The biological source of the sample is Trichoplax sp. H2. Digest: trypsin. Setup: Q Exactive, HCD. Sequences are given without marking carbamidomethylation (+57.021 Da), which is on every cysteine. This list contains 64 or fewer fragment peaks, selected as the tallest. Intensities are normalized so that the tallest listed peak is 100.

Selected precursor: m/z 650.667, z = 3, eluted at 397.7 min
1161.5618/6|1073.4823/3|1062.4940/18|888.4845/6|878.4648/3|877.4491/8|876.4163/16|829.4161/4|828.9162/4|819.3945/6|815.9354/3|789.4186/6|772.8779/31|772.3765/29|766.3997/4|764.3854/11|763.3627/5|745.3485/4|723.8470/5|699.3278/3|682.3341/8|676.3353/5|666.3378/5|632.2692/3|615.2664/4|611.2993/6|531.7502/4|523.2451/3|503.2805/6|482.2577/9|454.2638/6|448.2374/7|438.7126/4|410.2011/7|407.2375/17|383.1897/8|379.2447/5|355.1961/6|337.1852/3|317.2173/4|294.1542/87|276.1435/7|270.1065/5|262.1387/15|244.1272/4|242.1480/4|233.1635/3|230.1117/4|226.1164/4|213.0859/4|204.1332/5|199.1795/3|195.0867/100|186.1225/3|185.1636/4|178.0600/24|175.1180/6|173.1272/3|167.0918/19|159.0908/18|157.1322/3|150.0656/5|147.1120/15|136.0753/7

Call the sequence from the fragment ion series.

Given a precursor m/z of 650.667 and a charge of 3+, the neutral mass equals 1948.979 Da.

y series, read from the C-terminus, beginning at water plus a proton (19.018):
y1 147.1120: +128.0942 = K
y2 262.1387: +115.0267 = D
y ion 448.2374: +186.0987 = tentatively W, or S + V, order unknown
y ion 611.2993: +163.0619 = Y
y ion 682.3341: +71.0348 = A
y ion 819.3945: +137.0604 = H
y ion 876.4163: +57.0218 = G
y ion 1062.4940: +186.0777 = W
y ion 1161.5618: +99.0678 = V
Going from the last y ion to the whole peptide (MH+): 788.42 = a gap of unknown composition

b ions, from the N-terminus, starting at a proton (1.007):
b2 195.0867: +194.0794 = tentatively G + H, order unknown
b3 294.1542: +99.0675 = V
b4 407.2375: +113.0833 = L/I
b ion 676.3353: +269.0978 = a gap of unknown composition
b ion 789.4186: +113.0833 = L/I
b ion 888.4845: +99.0659 = V

Partial sequence: {194.0794}VL{269.0978}LVWGHAY{186.0987}DK. L is written for L/I.

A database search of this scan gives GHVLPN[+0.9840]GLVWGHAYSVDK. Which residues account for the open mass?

The gap of 194.0794 is GH, calculated 194.080.
The gap of 269.0978 is PN[+0.9840]G, calculated 269.101.
The gap of 186.0987 is SV, calculated 186.100.
Whole peptide: calculated 1948.980 Da, measured 1948.979.

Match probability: 0.98
Assignments: 136.0753 -> imm(Y) | 147.1120 -> y(1) | 159.0908 -> imm(W) | 167.0918 -> a(2) | 195.0867 -> b(2) | 213.0859 -> internal-PN[+0.9840] | 244.1272 -> y(2)-H2O | 262.1387 -> y(2) | 270.1065 -> internal-PN[+0.9840]G | 276.1435 -> b(3)-H2O | 294.1542 -> b(3) | 379.2447 -> a(4) | 383.1897 -> internal-LPN[+0.9840]G | 407.2375 -> b(4) | 410.2011 -> y(7)++ | 438.7126 -> y(8)++ | 448.2374 -> y(4) | 482.2577 -> internal-PN[+0.9840]GLV | 531.7502 -> y(9)++ | 611.2993 -> y(5) | 666.3378 -> y(12)++ | 676.3353 -> b(7) | 682.3341 -> y(6) | 723.8470 -> y(13)++ | 772.3765 -> y(14)++ | 772.8779 -> y(14)++ iso1 | 789.4186 -> b(8) | 819.3945 -> y(7) | 828.9162 -> y(15)++ | 829.4161 -> y(15)++ iso1 | 876.4163 -> y(8) | 888.4845 -> b(9) | 1062.4940 -> y(9) | 1161.5618 -> y(10)